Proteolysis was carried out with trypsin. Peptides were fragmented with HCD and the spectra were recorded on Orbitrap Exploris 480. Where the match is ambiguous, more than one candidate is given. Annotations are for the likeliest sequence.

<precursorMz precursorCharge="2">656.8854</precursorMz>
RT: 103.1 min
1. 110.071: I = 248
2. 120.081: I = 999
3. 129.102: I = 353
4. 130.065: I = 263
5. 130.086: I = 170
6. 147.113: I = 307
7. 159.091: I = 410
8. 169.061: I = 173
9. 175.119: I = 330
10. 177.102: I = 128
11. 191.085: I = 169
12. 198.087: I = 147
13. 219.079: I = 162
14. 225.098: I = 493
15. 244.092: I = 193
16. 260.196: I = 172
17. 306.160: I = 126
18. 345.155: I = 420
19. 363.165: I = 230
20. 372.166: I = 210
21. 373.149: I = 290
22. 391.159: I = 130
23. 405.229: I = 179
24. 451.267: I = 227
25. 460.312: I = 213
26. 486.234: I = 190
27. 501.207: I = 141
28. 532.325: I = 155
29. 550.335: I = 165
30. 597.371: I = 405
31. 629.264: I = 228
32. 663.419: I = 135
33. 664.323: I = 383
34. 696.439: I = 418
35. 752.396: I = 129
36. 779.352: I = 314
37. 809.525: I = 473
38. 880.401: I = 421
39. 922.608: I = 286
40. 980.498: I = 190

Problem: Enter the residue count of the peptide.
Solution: Residues: 12.

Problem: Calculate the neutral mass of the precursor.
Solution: The value is 1311.756 Da, the product of (m/z − 1.00728) and 2.

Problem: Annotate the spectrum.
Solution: 110.071 = imm(H), 120.081 = imm(F), 129.102 = y1-H2O, 130.086 = y1-NH3, 147.113 = y1, 169.061 = b2-H2O, 244.092 = b3, 260.196 = y2, 363.165 = a4, 373.149 = b4-H2O, 391.159 = b4, 451.267 = int. LVHT, 460.312 = y4, 486.234 = b5-H2O, 597.371 = y5, 696.439 = y6, 809.525 = y7, 922.608 = y8

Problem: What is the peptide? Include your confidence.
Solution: EGGFLLVHTVLK - 99%
Likely also present: SHFEQWGTLTDC(cam)VVMR, 3+, precursor 655.97. Ions: 175.119 = y1, 225.098 = b2, 306.160 = y2, 372.166 = b3, 405.229 = y3, 501.207 = b4, 629.264 = b5, 664.323 = y5, 779.352 = y6, 880.401 = y7